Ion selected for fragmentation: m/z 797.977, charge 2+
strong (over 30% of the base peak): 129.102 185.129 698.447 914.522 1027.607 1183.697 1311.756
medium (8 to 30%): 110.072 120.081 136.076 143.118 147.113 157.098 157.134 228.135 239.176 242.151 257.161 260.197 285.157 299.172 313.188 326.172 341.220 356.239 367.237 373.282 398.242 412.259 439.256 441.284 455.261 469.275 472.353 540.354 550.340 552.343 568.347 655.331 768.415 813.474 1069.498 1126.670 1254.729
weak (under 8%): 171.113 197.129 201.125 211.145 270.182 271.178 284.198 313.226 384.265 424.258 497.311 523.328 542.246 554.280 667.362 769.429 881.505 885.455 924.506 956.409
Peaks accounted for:
* 147.113 = y1 +K
* 260.197 = y2 +I
* 373.282 = y3 +L
* 472.353 = y4 +V
* 698.447 = y6 +PE
* 813.474 = y7 +D
* 914.522 = y8 +T
* 1027.607 = y9 +L
* 1126.670 = y10 +V
* 1183.697 = y11 +G
* 1254.729 = y12 +A
* 1311.756 = y13 +G
* 185.129 = b2 +LA
* 284.198 = b3 +V
* 341.220 = b4 +G
* 412.259 = b5 +A
* 469.275 = b6 +G
* 568.347 = b7 +V
* 129.102 = y1-H2O
* 550.340 = b7-H2O
* 157.134 = a2
* 313.226 = a4
* 384.265 = a5
* 441.284 = a6
* 540.354 = a7
* 143.118 = AV-CO internal
* 157.098 = VG internal
* 171.113 = AV internal
* 228.135 = AVG internal
* 270.182 = GVL internal
* 285.157 = VGAG internal
* 299.172 = AVGA internal
* 326.172 = PEV internal
* 439.256 = PEVL internal
* 552.343 = PEVLI internal
Leading candidate: LAVGAGVLTDPEVLIK
Estimated probability: 50%
Runners-up: LAVGAGVLTDPEVLLK 50%
Mass alone cannot separate the I and L versions.

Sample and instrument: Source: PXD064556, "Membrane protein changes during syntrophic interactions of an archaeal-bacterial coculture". The study's record names Nitratidesulfovibrio vulgaris str. Hildenborough and Methanococcus maripaludis S2. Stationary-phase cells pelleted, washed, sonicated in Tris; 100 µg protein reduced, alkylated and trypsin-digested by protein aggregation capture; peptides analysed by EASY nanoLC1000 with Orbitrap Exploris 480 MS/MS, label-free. Proteolysis was carried out with trypsin. Mass spectrometer Orbitrap Exploris 480, fragmentation HCD.